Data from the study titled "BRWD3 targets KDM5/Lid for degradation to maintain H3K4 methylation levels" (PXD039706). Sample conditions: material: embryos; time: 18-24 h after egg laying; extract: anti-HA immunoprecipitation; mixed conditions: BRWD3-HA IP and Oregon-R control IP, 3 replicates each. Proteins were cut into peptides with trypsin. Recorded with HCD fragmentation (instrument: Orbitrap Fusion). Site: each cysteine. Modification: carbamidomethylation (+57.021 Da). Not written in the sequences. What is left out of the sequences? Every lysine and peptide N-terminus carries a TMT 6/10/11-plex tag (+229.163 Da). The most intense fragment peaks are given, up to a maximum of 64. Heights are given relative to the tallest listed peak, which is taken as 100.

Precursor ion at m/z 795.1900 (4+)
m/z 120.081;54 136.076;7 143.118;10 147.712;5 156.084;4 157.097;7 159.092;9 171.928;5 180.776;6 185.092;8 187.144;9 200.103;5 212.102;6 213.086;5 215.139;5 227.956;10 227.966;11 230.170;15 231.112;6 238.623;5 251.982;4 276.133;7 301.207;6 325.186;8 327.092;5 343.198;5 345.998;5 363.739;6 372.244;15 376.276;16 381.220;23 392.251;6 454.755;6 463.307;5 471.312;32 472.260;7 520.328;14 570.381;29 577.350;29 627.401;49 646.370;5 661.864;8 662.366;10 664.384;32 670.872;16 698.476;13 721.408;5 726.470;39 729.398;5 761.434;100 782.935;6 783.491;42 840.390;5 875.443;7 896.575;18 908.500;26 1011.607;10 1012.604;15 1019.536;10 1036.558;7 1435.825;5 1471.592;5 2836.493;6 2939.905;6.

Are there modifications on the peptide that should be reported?
No, nothing to report.

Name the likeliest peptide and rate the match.
AAVVGVGIDNNTLAGFAQTLQFPSGGSK
How sure: 99%

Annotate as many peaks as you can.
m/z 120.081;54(F immonium) 136.076;7(n/a) 143.118;10(n/a) 147.712;5(n/a) 156.084;4(n/a) 157.097;7(internal-VG) 159.092;9(n/a) 171.928;5(n/a) 180.776;6(n/a) 185.092;8(internal-PS) 187.144;9(internal-TL-CO) 200.103;5(internal-AQ) 212.102;6(n/a) 213.086;5(n/a) 215.139;5(internal-TL) 227.956;10(n/a) 227.966;11(n/a) 230.170;15(tag ion) 231.112;6(n/a) 238.623;5(n/a) 251.982;4(n/a) 276.133;7(internal-QF) 301.207;6(b1) 325.186;8(internal-QTL-H2O) 327.092;5(n/a) 343.198;5(internal-QTL) 345.998;5(n/a) 363.739;6(n/a) 372.244;15(b2) 376.276;16(y1) 381.220;23(y6^2) 392.251;6(n/a) 454.755;6(y7^2) 463.307;5(y2) 471.312;32(b3) 472.260;7(n/a) 520.328;14(y3) 570.381;29(b4) 577.350;29(y4) 627.401;49(b5) 646.370;5(y5-H2O) 661.864;8(n/a) 662.366;10(n/a) 664.384;32(y5) 670.872;16(n/a) 698.476;13(a6) 721.408;5(n/a) 726.470;39(b6) 729.398;5(n/a) 761.434;100(y6) 782.935;6(n/a) 783.491;42(b7) 840.390;5(n/a) 875.443;7(n/a) 896.575;18(b8) 908.500;26(y7) 1011.607;10(b9) 1012.604;15(n/a) 1019.536;10(y8-NH3) 1036.558;7(y8) 1435.825;5(n/a) 1471.592;5(n/a) 2836.493;6(n/a) 2939.905;6(n/a).